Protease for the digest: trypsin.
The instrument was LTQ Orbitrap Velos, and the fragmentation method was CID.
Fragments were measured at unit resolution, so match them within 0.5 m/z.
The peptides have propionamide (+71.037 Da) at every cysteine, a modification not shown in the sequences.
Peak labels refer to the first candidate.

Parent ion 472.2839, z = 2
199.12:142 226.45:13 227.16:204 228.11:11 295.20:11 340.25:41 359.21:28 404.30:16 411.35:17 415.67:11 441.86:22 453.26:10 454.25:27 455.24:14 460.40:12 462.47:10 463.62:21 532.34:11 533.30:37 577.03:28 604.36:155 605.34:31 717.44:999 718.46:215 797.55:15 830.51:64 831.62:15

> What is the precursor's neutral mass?
942.553 Da, from (m/z − 1.00728) × 2.

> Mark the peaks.
404.30,y_3+
533.30,y_4+
604.36,y_5+
717.44,y_6+
359.21,y_6++
830.51,y_7+
227.16,b_2+
340.25,b_3+
411.35,b_4+
797.55,b_7+
199.12,a_2+
605.34,y_5+ iso1
718.46,y_6+ iso1
831.62,y_7+ iso1

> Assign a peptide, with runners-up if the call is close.
- ILLAEAWK, very high, 99%

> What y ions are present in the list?
y3, y4, y5, y6 and y7.